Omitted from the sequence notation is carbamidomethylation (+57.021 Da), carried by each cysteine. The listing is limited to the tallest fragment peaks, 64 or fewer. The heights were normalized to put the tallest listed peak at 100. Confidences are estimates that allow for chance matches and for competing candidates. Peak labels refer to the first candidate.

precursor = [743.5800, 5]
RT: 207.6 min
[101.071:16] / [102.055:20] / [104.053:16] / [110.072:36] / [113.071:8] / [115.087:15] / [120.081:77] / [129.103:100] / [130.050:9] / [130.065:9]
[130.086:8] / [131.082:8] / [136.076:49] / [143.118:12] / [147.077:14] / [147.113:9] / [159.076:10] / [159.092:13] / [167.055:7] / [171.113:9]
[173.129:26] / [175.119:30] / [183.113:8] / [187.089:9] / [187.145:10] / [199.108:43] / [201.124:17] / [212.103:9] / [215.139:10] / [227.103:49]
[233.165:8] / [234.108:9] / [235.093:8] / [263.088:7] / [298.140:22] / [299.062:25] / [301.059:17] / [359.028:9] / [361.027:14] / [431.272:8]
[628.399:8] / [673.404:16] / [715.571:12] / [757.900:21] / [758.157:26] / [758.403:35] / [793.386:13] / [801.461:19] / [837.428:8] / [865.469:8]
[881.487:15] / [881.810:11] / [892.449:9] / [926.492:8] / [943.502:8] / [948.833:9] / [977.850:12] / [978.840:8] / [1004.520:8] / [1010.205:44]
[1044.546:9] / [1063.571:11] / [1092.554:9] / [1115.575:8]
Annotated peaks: y1 +R at 175.119; y3 +QK at 431.272; y5 +EL at 673.404; y6 +Q at 801.461; y18++ at 1115.575; y22+++ at 881.810; a2 at 115.087; immonium Q at 101.071; immonium E at 102.055; immonium M at 104.053
Best candidate: AAPEASGTPSSDAVSRLEEEMRKLQ[Deamidated]ATVQELQKR (45%); or AAPEASGTPSSDAVSRLEEEMRKLQATVQELQKR as its M+1 isotope (15%); or another sequence or form (40%)
The extra dalton could be deamidation or an isotope peak.

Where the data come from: The sample was taken from Homo sapiens. Recorded for this sample: material: peripheral blood mononuclear cells; treatment: inflammatory stimulation plus dexamethasone; extract: nuclear proteins; method: Q Exactive LC-MS/MS. Proteins were proteolysed with trypsin. Fragmentation mode: HCD.